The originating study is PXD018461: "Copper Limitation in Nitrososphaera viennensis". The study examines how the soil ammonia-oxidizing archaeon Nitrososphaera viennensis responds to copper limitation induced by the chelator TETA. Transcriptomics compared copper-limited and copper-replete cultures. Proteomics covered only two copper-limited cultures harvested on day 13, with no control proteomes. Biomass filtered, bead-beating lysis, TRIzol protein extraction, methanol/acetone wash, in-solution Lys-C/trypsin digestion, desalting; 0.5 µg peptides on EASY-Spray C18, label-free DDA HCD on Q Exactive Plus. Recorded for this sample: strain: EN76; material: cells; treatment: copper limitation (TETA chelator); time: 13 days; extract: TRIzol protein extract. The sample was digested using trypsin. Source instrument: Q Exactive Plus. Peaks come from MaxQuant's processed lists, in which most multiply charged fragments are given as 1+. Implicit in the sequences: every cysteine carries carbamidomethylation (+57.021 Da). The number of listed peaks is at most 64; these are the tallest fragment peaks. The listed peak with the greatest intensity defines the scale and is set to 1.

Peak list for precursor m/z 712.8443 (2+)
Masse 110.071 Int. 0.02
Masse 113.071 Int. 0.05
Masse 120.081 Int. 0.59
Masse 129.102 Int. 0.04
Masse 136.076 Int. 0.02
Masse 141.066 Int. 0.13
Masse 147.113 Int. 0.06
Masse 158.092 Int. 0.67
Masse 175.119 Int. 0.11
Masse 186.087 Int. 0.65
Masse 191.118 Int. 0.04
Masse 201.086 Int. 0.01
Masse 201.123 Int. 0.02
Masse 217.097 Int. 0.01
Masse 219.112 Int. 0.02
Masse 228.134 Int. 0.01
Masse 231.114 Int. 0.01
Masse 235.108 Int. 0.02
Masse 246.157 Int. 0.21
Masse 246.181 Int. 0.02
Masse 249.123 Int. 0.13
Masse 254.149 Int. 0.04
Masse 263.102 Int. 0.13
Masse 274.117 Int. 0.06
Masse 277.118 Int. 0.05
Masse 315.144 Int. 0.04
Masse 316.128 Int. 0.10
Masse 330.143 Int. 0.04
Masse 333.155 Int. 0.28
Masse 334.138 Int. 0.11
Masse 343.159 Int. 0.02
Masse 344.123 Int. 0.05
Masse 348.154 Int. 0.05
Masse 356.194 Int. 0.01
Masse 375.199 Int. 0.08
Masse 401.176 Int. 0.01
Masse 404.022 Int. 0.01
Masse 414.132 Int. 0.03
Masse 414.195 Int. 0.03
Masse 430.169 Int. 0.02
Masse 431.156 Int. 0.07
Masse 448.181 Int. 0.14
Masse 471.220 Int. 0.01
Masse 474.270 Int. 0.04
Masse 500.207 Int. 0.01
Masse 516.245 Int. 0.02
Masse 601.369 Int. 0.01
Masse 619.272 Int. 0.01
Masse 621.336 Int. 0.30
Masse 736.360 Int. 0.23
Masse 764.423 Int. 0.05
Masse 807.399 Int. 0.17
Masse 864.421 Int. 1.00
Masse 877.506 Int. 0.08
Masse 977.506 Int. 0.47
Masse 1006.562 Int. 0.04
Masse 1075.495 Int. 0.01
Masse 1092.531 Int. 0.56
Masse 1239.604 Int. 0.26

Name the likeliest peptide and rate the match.
NAFDLGADFVEAR
Match probability: 99%
Also possible: n/a

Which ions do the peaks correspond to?
175.119,y1
246.157,y2
375.199,y3
474.270,y4
621.336,y5
736.360,y6
807.399,y7
864.421,y8
977.506,y9
1092.531,y10
1239.604,y11
186.087,b2
333.155,b3
448.181,b4
1075.495,y10-NH3
315.144,b3-H2O
316.128,b3-NH3
430.169,b4-H2O
431.156,b4-NH3
158.092,a2
191.118,AF-CO internal
201.086,EA internal
219.112,AF internal
235.108,FD-CO internal
263.102,FD internal
334.138,AFD internal
120.081,imm(F)

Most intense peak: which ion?
m/z 864.421, ion y8, the last 8 residues (GADFVEAR), charge 1+.

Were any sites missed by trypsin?
Count: 0.

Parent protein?
3-dehydroquinate dehydratase (aroD, A0A060HHF2), residues 24 to 36.

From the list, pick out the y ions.
y1, y2, y3, y4, y5, y6, y7, y8, y9, y10 and y11.